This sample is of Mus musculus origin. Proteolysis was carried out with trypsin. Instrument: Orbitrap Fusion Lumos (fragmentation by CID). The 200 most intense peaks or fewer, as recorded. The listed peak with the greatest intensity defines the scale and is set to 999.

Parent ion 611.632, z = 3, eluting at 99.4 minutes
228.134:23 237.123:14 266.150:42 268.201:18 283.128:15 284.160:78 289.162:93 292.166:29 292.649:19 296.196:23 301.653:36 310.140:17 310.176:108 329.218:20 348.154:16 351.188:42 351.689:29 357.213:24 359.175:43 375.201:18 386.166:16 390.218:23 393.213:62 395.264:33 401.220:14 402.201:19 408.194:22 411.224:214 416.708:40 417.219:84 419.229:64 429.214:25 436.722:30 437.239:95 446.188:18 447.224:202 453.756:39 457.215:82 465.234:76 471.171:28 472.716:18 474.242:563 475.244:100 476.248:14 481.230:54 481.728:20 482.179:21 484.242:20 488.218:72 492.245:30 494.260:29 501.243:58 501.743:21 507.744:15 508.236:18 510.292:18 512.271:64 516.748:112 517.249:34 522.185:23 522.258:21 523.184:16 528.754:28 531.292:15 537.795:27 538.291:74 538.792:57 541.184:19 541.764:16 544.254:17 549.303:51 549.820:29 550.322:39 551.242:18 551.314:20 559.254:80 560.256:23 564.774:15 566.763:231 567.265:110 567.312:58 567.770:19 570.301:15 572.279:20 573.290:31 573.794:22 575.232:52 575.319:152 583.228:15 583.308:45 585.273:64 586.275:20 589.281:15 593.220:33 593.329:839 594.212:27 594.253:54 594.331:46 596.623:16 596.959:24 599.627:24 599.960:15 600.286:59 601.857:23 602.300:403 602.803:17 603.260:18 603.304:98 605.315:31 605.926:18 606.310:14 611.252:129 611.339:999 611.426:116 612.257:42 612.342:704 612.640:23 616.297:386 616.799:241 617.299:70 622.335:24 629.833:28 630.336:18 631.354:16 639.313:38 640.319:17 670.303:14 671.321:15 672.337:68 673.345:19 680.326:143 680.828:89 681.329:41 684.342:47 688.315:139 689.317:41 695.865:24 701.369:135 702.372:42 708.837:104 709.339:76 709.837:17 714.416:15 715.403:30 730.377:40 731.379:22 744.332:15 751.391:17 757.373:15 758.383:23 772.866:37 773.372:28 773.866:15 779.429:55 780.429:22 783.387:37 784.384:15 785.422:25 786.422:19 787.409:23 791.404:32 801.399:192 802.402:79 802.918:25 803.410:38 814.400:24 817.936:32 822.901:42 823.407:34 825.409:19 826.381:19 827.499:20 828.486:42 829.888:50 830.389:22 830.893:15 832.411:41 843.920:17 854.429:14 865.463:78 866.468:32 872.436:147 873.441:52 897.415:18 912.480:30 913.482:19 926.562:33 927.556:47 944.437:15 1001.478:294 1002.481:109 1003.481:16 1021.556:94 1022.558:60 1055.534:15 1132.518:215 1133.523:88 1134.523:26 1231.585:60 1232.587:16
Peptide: TSQEELLAEMVQGQNR
Confidence in the match: near certain, 99%
Mods: none | Calculated mass: 1831.8734 Da | Share of listed intensity explained: 32% | Bond coverage: 12 of 15 | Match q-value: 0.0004 | Organism: Mus musculus
Fragment assignments:
- 289.162: y2
- 417.219: y3
- 474.242: y4
- 602.300: y5
- 301.653: y5 2+
- 701.369: y6
- 351.188: y6 2+
- 832.411: y7
- 416.708: y7 2+
- 481.230: y8 2+
- 516.748: y9 2+
- 573.290: y10 2+
- 629.833: y11 2+
- 822.901: y14 2+
- 446.188: b4
- 575.232: b5
- 688.315: b6
- 801.399: b7
- 872.436: b8
- 1001.478: b9
- 1132.518: b10
- 1231.585: b11
- 457.215: y4-NH3
- 585.273: y5-NH3
- 684.342: y6-NH3
- 408.194: y7-NH3 2+
- 472.716: y8-NH3 2+
- 507.744: y9-H2O 2+
- 508.236: y9-NH3 2+
- 564.774: y10-NH3 2+
- 670.303: b6-H2O
- 783.387: b7-H2O
- 854.429: b8-H2O
- 359.175: MVQ internal
- 488.218: EMVQ internal
- 351.689: y6 2+ isotope
- 475.244: y4 isotope
- 476.248: y4 2nd isotope
- 481.728: y8 2+ isotope
- 517.249: y9 2+ isotope
- 573.794: y10 2+ isotope
- 586.275: y5-NH3 isotope
- 603.304: y5 isotope
- 630.336: y11 2+ isotope
- 689.317: b6 isotope
- 702.372: y6 isotope
- 784.384: b7-H2O isotope
- 802.402: b7 isotope
- 803.410: b7 2nd isotope
- 823.407: y14 2+ isotope
- 873.441: b8 isotope
- 1002.481: b9 isotope
- 1003.481: b9 2nd isotope
- 1133.523: b10 isotope
- 1134.523: b10 2nd isotope
- 1232.587: b11 isotope